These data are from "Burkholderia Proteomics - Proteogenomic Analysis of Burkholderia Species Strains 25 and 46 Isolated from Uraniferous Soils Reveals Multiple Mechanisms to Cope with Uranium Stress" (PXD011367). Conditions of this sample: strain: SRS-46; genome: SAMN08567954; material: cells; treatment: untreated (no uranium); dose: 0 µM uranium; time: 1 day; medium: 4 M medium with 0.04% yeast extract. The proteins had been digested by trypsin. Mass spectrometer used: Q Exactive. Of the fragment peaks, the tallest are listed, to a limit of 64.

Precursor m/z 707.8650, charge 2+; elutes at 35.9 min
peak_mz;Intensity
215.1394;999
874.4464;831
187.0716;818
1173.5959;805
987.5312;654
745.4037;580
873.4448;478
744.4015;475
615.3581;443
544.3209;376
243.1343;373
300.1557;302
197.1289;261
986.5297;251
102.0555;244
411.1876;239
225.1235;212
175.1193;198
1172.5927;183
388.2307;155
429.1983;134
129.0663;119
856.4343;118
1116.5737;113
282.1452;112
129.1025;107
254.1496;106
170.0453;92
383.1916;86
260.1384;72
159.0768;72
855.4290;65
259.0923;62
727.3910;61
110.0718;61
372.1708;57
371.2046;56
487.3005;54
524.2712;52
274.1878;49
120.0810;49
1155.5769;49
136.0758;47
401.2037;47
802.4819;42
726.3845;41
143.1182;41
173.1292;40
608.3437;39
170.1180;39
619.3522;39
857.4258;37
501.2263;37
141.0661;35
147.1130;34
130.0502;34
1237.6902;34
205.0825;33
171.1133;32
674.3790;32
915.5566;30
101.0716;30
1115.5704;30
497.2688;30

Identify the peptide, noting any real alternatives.
* EIGELEEAGVNVR - 99%

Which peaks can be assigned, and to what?
y1+ = 175.12 | y2+ = 274.19 | y3+ = 388.23 | y4+ = 487.30 | y5+ = 544.32 | y6+ = 615.36 | y7+ = 744.40 | y8+ = 873.44 | y9+ = 986.53 | y10+ = 1115.57 | y11+ = 1172.59 | b2+ = 243.13 | b3+ = 300.16 | b4+ = 429.20 | y3-NH3+ = 371.20 | y7-H2O+ = 726.38 | y8-H2O+ = 855.43 | b2-H2O+ = 225.12 | b3-H2O+ = 282.15 | b4-H2O+ = 411.19 | b5-H2O+ = 524.27 | a1+ = 102.06 | a2+ = 215.14 | a4+ = 401.20 | int AG-CO = 101.07 | int AG = 129.07 | int IG-CO = 143.12 | int GE-CO = 159.08 | int IG = 171.11 | int GE = 187.07 | int EE = 259.09

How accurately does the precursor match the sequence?
Since the calculated m/z is 707.8623, the error works out to +3.9 ppm.

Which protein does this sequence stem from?
Adenylosuccinate synthetase (purA, A0AA89CCQ9, Burkholderia cepacia), residues 92 to 104.

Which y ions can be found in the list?
y1, y2, y3, y4, y5, y6, y7, y8, y9, y10 and y11.

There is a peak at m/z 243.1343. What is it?
That peak, m/z 243.1343, is b2+: the first 2 residues (EI), charge 1+.